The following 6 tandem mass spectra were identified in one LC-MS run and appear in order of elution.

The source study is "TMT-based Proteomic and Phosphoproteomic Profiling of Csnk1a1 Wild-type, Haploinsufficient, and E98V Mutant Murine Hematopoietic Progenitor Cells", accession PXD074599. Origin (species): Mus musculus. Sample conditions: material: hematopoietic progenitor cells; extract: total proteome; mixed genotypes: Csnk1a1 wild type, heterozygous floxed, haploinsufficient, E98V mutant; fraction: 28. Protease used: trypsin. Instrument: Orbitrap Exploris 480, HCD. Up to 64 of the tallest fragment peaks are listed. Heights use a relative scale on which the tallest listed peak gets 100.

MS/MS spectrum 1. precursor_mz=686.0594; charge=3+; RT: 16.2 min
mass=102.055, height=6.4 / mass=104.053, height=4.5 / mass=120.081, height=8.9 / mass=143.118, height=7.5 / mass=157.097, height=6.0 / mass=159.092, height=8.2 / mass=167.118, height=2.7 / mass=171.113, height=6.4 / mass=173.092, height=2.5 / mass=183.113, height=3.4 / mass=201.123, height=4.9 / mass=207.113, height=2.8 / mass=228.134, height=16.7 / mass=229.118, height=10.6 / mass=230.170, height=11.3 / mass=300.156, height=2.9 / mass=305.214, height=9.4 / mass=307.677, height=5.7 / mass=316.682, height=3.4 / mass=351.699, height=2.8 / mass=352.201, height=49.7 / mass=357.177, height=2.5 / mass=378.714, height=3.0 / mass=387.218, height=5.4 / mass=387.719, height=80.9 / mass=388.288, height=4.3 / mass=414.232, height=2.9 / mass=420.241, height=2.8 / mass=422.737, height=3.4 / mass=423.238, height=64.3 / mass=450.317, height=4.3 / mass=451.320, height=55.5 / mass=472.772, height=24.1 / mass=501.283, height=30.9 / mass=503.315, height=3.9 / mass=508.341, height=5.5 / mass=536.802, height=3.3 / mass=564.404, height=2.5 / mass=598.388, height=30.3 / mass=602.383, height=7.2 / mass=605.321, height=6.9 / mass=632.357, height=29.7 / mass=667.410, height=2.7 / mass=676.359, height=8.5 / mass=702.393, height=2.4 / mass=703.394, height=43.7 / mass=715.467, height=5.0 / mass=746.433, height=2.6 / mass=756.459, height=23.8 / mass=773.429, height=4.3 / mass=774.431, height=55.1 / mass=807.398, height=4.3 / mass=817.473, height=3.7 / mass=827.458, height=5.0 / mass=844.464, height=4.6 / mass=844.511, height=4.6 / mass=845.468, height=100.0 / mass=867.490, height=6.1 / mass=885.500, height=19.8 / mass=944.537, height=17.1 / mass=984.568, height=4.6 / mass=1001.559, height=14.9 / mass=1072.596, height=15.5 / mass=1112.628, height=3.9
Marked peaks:
- 451.320: y1+
- 598.388: y2+
- 756.459: y4+
- 885.500: y5+
- 984.568: y6+
- 1112.628: y8+
- 503.315: b2+
- 632.357: b3+
- 703.394: b4+
- 774.431: b5+
- 845.468: b6+
- 944.537: b7+
- 1001.559: b8+
- 1072.596: b9+
- 667.410: y3-H2O+
- 867.490: y5-H2O+
- 827.458: b6-H2O+
- 746.433: a5+
- 817.473: a6+
- 143.118: AV-CO internal
- 157.097: VG internal
- 171.113: AV internal
- 201.123: VE-CO internal
- 228.134: AVG internal
- 229.118: VE internal
- 300.156: AVE internal
- 357.177: GAVE internal
- 102.055: imm E
- 120.081: imm F
- 305.214: tag ion
Proposed peptides:
#1 (tmtpro)-PTEAAAVGAVEASFK(tmtpro) [99%]
Elemental formula: C80[13C]14H152N18[15N]4O28

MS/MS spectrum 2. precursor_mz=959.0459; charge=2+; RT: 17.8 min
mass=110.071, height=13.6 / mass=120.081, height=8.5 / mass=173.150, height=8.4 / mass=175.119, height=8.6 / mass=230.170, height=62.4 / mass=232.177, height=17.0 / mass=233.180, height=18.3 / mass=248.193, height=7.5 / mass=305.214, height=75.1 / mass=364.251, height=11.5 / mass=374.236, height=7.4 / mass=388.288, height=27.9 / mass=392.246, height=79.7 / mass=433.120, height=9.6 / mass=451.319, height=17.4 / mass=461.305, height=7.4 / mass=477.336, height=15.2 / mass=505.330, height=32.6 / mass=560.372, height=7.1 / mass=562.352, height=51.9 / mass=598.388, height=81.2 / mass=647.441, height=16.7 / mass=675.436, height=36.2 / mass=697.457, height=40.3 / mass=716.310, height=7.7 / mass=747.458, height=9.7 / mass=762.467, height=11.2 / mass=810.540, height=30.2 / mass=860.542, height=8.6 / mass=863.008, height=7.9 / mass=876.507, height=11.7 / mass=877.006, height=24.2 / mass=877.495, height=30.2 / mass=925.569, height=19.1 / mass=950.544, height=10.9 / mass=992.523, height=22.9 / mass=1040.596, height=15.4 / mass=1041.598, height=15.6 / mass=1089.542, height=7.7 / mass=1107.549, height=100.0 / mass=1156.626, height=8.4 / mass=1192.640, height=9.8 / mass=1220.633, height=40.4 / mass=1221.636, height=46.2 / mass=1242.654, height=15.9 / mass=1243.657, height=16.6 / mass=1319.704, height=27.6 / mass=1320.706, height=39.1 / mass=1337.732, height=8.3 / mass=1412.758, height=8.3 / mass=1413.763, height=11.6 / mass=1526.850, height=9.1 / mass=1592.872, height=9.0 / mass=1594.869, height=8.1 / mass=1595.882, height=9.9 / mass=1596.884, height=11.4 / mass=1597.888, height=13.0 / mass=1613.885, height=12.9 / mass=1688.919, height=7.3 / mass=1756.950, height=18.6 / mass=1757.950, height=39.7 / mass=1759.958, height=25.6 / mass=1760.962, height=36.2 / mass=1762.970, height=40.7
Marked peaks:
- 598.388: y2+
- 697.457: y3+
- 810.540: y4+
- 925.569: y5+
- 1040.596: y6+
- 1242.654: y8+
- 1412.758: y10+
- 392.246: b1+
- 505.330: b2+
- 562.352: b3+
- 675.436: b4+
- 762.467: b5+
- 877.495: b6+
- 992.523: b7+
- 1107.549: b8+
- 1220.633: b9+
- 1319.704: b10+
- 876.507: b11++
- 1337.732: y9-H2O+
- 1089.542: b8-H2O+
- 364.251: a1+
- 477.336: a2+
- 647.441: a4+
- 1192.640: a9+
- 433.120: SDDD internal
- 120.081: imm F
- 305.214: tag ion
- 877.006: b11++ iso1
- 1041.598: y6+ iso1
- 1221.636: b9+ iso1
- 1243.657: y8+ iso1
- 1320.706: b10+ iso1
- 1413.763: y10+ iso1
Proposed peptides:
#1 (tmtpro)-SLGLSDDDIVK(tmtpro)F [99%]
Elemental formula: C74[13C]14H143N15[15N]4O27

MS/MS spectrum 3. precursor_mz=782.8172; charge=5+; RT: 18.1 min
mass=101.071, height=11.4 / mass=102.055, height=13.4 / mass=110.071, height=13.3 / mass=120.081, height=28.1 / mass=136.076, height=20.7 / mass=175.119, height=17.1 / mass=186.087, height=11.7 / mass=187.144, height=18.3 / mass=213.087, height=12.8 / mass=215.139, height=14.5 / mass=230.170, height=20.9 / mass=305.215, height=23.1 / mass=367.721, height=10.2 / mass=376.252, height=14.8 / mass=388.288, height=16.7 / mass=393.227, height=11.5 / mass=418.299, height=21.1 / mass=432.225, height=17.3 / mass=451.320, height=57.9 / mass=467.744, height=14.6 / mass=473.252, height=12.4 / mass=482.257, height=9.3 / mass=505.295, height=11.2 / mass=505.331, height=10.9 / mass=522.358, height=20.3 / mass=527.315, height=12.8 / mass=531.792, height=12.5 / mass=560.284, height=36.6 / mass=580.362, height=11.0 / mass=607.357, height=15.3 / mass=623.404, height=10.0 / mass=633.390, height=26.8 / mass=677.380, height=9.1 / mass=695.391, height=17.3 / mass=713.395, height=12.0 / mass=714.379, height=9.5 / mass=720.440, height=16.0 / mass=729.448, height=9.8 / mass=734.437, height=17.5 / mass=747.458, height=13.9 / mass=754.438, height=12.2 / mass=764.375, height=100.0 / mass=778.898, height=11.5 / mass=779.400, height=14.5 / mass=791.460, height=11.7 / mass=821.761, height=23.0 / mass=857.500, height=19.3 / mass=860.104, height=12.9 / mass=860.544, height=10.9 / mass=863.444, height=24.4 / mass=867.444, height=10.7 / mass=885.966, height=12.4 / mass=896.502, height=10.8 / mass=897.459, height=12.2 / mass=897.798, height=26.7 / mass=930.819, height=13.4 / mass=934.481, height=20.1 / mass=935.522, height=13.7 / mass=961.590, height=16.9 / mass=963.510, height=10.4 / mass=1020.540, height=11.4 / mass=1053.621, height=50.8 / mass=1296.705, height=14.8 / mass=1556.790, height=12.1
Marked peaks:
- 175.119: y1+
- 607.357: y5+
- 720.440: y6+
- 857.500: y7+
- 1053.621: y9+
- 527.315: y9++
- 1296.705: y11+
- 714.379: y12++
- 1556.790: y13+
- 778.898: y13++
- 885.966: y15++
- 418.299: b1+
- 505.331: b2+
- 633.390: b3+
- 734.437: b4+
- 791.460: b9++
- 1020.540: b13++
- 677.380: DK(tmtpro)E internal
- 695.391: PVHLTF internal
- 101.071: imm Q
- 102.055: imm E
- 110.071: imm H
- 120.081: imm F
- 305.215: tag ion
- 779.400: y13++ iso1
Proposed peptides:
#1 (tmtpro)-LSQTSNVDK(tmtpro)EEEAVTIEMNEPVHLTFALR selected as M+1 [99%]
Elemental formula: C158[13C]14H280N40[15N]4O56S

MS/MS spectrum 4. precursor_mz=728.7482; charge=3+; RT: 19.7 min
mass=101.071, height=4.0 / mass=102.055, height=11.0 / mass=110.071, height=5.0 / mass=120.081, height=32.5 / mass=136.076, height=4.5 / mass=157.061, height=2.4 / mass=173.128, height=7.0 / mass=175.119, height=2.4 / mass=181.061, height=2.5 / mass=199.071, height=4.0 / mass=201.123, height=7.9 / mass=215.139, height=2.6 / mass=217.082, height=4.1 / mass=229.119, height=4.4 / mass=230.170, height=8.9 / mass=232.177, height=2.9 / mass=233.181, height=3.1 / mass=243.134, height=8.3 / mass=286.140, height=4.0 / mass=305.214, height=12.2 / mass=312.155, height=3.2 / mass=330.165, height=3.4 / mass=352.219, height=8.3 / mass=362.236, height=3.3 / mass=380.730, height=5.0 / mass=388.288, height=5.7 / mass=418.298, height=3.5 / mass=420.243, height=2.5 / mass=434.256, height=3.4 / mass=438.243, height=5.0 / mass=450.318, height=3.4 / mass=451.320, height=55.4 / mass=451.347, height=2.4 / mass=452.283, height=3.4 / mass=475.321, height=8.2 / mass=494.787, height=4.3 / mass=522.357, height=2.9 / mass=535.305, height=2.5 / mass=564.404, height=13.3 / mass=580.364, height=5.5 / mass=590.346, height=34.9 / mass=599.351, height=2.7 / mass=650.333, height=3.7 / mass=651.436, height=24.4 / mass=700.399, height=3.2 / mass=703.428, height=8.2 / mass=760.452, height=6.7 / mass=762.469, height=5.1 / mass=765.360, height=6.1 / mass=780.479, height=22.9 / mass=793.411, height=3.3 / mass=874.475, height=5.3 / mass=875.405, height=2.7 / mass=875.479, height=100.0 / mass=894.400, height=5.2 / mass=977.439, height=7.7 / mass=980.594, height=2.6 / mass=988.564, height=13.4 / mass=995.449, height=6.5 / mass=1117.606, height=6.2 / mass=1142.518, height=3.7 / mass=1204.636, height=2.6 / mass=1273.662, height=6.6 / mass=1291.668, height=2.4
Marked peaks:
- 451.320: y1+
- 564.404: y2+
- 651.436: y3+
- 780.479: y4+
- 980.594: y6+
- 362.236: b1+
- 475.321: b2+
- 590.346: b3+
- 703.428: b4+
- 760.452: b5+
- 875.479: b6+
- 988.564: b7+
- 1117.606: b8+
- 1204.636: b9+
- 1291.668: b10+
- 762.469: y4-H2O+
- 1273.662: b10-H2O+
- 173.128: SI-CO internal
- 199.071: Q(deam)S-H2O internal
- 201.123: SI internal
- 215.139: IQ(deam)-CO internal
- 217.082: Q(deam)S internal
- 229.119: ID internal
- 243.134: IQ(deam) internal
- 286.140: DLG internal
- 312.155: IQ(deam)S-H2O internal
- 330.165: IQ(deam)S internal
- 102.055: imm E
- 305.214: tag ion
Proposed peptides:
#1 (tmtpro)-GIDLGDIQ(deam)SSIESIK(tmtpro) [99%]
Elemental formula: C83[13C]14H164N18[15N]4O33

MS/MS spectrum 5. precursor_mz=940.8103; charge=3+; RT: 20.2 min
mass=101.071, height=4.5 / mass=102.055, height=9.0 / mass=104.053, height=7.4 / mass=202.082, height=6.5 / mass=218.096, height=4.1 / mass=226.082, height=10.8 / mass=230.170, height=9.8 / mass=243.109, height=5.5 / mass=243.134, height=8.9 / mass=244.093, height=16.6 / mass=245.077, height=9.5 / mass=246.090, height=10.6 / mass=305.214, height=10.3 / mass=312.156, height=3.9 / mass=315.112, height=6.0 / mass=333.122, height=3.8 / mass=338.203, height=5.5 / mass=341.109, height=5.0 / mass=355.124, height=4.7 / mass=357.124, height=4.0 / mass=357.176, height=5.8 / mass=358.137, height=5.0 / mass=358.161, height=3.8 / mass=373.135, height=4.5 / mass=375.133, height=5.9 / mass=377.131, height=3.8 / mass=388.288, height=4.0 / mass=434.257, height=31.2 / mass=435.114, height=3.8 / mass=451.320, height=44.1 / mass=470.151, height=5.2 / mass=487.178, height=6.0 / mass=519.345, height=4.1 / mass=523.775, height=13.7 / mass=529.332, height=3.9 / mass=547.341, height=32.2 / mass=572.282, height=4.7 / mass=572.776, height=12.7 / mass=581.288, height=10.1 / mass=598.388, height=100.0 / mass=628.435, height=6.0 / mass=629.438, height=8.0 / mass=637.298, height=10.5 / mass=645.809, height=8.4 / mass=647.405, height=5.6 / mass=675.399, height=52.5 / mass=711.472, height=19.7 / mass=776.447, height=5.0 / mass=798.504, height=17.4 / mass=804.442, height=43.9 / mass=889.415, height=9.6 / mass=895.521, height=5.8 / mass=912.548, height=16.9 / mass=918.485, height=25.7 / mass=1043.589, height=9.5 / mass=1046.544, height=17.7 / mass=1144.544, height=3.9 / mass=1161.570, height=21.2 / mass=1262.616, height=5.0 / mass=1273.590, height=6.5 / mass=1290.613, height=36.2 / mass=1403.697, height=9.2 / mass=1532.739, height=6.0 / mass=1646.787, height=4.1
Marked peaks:
- 451.320: y1+
- 598.388: y2+
- 711.472: y3+
- 798.504: y4+
- 912.548: y5+
- 1043.589: y6+
- 434.257: b1+
- 547.341: b2+
- 675.399: b3+
- 804.442: b4+
- 918.485: b5+
- 1046.544: b6+
- 1161.570: b7+
- 1290.613: b8+
- 1403.697: b9+
- 1532.739: b10+
- 1646.787: b11+
- 895.521: y5-NH3+
- 529.332: b2-H2O+
- 1144.544: b7-NH3+
- 1273.590: b8-NH3+
- 519.345: a2+
- 647.405: a3+
- 776.447: a4+
- 1262.616: a8+
- 202.082: NS internal
- 218.096: NM-CO internal
- 226.082: EN-H2O internal
- 243.109: NQ internal
- 243.134: EI internal
- 244.093: EN internal
- 245.077: DE internal
- 246.090: NM internal
- 315.112: MNS-H2O internal
- 333.122: MNS internal
- 355.124: QDE-H2O internal
- 357.124: ENM-H2O internal
- 357.176: IEN internal
- 358.137: NQD internal
- 358.161: DEI internal
- 373.135: QDE internal
- 375.133: ENM internal
- 377.131: NMM internal
- 487.178: ENQD internal
- 101.071: imm Q
- 102.055: imm E
- 104.053: imm M
- 305.214: tag ion
Proposed peptides:
#1 (tmtpro)-ELQENQDEIENMMNSIFK(tmtpro) [99%]
Elemental formula: C108[13C]14H196N26[15N]4O41S2

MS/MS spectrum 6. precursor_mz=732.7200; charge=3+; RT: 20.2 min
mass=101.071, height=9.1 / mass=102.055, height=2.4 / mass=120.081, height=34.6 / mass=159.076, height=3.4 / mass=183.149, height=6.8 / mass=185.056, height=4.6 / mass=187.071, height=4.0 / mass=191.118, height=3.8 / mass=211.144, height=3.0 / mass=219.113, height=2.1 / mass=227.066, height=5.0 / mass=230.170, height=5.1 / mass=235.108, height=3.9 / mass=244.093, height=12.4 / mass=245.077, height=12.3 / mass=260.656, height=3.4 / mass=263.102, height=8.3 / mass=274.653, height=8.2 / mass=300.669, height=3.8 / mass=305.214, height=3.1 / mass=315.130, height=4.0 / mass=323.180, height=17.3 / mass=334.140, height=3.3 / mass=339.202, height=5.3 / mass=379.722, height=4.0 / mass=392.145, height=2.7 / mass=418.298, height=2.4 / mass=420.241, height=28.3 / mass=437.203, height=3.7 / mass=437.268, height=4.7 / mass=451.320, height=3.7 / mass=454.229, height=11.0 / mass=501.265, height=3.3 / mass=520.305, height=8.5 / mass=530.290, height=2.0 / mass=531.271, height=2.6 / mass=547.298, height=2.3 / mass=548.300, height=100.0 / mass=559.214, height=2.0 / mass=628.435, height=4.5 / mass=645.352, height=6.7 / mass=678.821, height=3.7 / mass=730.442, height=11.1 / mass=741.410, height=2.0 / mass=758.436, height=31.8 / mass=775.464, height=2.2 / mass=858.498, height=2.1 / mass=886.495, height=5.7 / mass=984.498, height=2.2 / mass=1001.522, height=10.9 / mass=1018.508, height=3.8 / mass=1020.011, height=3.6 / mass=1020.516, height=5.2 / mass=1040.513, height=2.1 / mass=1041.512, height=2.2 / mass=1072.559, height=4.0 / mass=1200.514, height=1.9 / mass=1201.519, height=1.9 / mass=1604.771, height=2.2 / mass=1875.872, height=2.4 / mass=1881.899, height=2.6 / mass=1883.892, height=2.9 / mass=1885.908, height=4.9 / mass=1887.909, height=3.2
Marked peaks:
- 451.320: y1+
- 420.241: b1+
- 548.300: b2+
- 645.352: b3+
- 758.436: b4+
- 886.495: b5+
- 1001.522: b6+
- 1072.559: b7+
- 530.290: b2-H2O+
- 531.271: b2-NH3+
- 741.410: b4-NH3+
- 984.498: b6-NH3+
- 520.305: a2+
- 730.442: a4+
- 858.498: a5+
- 159.076: DA-CO internal
- 183.149: PL-CO internal
- 187.071: DA internal
- 191.118: AF-CO internal
- 211.144: PL internal
- 219.113: AF internal
- 244.093: QD internal
- 315.130: QDA internal
- 334.140: DAF internal
- 339.202: QPL internal
- 454.229: PLQD internal
- 101.071: imm Q
- 102.055: imm E
- 120.081: imm F
- 305.214: tag ion
Proposed peptides:
#1 (tmtpro)-DQPLQDAFDELFK(tmtpro) + a sodium ion in place of a proton (+21.982 Da) (site open) [90%]